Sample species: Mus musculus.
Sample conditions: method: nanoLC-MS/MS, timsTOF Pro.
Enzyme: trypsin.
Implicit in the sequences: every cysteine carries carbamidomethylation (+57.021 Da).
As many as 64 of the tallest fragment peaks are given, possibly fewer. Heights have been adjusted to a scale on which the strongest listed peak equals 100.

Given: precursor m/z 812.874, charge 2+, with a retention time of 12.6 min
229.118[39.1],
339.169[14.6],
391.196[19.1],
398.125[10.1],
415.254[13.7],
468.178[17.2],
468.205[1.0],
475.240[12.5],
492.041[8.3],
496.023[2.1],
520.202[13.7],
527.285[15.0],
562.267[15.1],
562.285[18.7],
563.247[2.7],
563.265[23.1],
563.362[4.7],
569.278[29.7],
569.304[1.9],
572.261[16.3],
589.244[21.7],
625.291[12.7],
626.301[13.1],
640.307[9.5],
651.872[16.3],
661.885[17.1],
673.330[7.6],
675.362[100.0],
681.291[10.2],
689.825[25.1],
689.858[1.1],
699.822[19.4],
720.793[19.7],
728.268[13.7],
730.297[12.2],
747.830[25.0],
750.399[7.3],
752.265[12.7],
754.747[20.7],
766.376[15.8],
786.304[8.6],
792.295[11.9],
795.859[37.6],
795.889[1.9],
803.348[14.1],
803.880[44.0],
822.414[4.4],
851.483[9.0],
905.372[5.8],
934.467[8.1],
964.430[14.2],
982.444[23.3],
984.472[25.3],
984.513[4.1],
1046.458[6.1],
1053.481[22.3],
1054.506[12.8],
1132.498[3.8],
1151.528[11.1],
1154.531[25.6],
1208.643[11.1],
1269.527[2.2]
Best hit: LDQNTACFISGWGR
Confidence: secure, 99%
Other contenders: none
Calculated monoisotopic mass: 1623.7464 Da
Protein's organism: Mus musculus
Matched peaks:
675.362: y6
803.880: parent-18^2
229.118: b2
1154.531: y10
689.825: y12-18^2
747.830: y13-17^2
982.444: y8
1053.481: y9
572.261: b5
562.267: y5
339.169: b3-18
964.430: y8-18
625.291: b6-18
475.240: y4
786.304: b7-17
1046.458: b9-17
822.414: y7
1132.498: b10-18